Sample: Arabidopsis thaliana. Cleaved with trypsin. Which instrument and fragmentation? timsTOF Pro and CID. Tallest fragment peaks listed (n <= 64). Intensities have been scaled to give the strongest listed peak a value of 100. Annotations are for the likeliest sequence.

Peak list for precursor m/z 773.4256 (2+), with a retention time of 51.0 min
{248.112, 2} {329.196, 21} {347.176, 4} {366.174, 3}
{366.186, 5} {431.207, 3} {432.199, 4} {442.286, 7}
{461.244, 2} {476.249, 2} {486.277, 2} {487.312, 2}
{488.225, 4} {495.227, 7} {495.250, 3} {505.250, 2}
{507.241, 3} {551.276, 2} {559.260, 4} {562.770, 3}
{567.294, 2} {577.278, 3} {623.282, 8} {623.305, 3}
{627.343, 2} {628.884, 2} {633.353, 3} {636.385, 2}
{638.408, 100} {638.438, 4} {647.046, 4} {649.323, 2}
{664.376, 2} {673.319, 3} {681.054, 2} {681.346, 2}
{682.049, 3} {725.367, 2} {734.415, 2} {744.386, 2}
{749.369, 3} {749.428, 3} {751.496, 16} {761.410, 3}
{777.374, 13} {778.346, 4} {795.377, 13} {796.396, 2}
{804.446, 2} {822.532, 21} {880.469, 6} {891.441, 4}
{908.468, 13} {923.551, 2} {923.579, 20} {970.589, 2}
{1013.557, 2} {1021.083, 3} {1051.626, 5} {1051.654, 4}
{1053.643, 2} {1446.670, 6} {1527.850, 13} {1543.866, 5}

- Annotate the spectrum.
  {"329.196": "y3 +PGR", "442.286": "y4 +I", "638.408": "y6 +PV", "751.496": "y7 +I", "822.532": "y8 +A", "923.579": "y9 +T", "1051.626": "y10 +Q", "664.376": "y12^2+ +FE", "366.186": "b3 +FAF", "495.227": "b4 +E", "623.282": "b5 +Q", "795.377": "b7 +TA", "908.468": "b8 +I", "777.374": "b7-H2O", "778.346": "b7-NH3", "891.441": "b8-NH3", "880.469": "a8"}

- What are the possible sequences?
  FAFEQTAIPVIPGR [firm]

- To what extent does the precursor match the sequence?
  That is an error of +1.0 ppm, since the calculated m/z is 773.4248.

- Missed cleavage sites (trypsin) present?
  No.